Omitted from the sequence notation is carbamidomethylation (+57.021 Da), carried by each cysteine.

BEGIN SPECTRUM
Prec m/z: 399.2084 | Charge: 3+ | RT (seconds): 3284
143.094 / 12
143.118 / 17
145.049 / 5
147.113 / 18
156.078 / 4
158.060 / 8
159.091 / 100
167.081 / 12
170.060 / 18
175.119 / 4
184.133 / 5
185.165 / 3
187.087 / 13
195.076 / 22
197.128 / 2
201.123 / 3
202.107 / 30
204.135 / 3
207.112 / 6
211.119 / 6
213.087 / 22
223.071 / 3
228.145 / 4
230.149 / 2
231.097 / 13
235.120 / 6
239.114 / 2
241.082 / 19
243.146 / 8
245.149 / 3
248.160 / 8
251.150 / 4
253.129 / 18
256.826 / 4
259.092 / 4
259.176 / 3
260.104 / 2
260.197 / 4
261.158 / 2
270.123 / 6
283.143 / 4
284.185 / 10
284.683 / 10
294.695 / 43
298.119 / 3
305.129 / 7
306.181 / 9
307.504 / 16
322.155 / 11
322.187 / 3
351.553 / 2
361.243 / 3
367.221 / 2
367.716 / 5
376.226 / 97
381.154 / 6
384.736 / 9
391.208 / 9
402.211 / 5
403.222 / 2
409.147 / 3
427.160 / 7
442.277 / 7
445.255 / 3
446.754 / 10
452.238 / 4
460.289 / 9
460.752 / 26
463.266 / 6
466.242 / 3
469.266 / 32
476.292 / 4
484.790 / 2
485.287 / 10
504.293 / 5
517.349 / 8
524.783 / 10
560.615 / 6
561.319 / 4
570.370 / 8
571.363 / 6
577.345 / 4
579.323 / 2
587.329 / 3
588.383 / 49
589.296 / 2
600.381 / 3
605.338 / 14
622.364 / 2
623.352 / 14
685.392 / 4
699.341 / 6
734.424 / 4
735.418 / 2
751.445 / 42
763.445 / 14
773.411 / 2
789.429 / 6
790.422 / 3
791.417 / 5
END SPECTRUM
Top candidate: EEWYARITK (99%)
Modifications: none
Calculated mass: 1194.6033 Da
Precursor mass error: +0.0 ppm
Cleavages seen: 7 of 8
Source protein: General transcription factor II-I (GTF2I, P78347)
Location: 457-465
Organism: Homo sapiens
Precursor neutral mass: 1194.603 Da
Order not fixed by the main ion series: none
Ions assigned: [(159.091, "Imm-W"), (376.226, "y6++"), (588.383, "y5"), (294.695, "y5++"), (751.445, "y6"), (469.266, "y7++"), (460.752, "y7-NH3++"), (241.082, "b2-H2O"), (147.113, "y1"), (231.097, "a2"), (524.783, "y8-H2O++"), (391.208, "int YAR"), (570.370, "y5-H2O"), (517.349, "y4"), (248.160, "y2"), (442.277, "int ARIT"), (427.160, "b3-H2O"), (367.716, "y6-NH3++"), (504.293, "int YARI"), (228.145, "int AR"), (734.424, "y6-NH3"), (259.092, "b2"), (259.176, "y4++"), (361.243, "y3"), (230.149, "y2-H2O"), (367.221, "y6-H2O++")]

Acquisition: The sample originates from Homo sapiens. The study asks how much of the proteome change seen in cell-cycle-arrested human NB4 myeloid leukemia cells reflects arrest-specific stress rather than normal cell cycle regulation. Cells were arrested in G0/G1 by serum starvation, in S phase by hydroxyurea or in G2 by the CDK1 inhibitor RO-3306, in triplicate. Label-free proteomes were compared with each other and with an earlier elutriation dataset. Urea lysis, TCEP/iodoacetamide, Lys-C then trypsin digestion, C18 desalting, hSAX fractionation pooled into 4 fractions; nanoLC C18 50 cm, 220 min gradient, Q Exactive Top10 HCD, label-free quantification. Proteins were digested with trypsin. MS2 fragmentation method: HCD.